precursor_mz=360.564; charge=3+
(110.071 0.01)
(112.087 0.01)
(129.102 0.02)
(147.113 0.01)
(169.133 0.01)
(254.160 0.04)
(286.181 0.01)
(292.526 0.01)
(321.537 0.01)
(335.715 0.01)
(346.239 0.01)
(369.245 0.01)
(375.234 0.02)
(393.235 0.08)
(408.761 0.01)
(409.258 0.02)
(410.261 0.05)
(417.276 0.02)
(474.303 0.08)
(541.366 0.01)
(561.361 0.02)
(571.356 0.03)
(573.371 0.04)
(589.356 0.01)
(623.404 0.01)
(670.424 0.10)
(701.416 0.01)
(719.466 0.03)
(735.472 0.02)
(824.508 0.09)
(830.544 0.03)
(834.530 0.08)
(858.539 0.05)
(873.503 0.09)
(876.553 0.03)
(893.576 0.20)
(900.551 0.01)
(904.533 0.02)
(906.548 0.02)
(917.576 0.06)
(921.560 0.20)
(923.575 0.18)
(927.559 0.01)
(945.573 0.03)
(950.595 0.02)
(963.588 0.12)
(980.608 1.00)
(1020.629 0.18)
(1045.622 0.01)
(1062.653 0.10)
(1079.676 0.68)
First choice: RPRPVLRSV 99%
Theoretical neutral mass: 1078.6723 Da | Share of listed intensity explained: 36% | From protein: von Hippel-Lindau disease tumor suppressor (VHL, P40337) | Precursor neutral mass: 1078.670 Da | Order not shown by the fragments: R7-V9
Annotated peaks:
474.303	y4
573.371	y5
670.424	y6
335.715	y6++
923.575	y8
254.160	b2
410.261	b3
719.466	b6
906.548	y8-NH3
393.235	b3-NH3
589.356	b5-NH3
858.539	b7-NH3
945.573	b8-NH3
1079.676	precursor
112.087	imm R-NH3

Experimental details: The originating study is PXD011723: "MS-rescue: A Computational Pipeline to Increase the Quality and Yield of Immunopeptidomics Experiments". The sample originates from Homo sapiens. Immunopeptidomics of the Jurkat T-cell leukemia line, in which HLA class I peptides were isolated after cell lysis with different detergents at concentrations above or below their critical micelle concentration. The data serve to test a computational pipeline that refines peptide-spectrum assignment using the HLA allele binding specificities of the cell line. These are peptides measured without any protease digest. Data were collected on Orbitrap Fusion Lumos.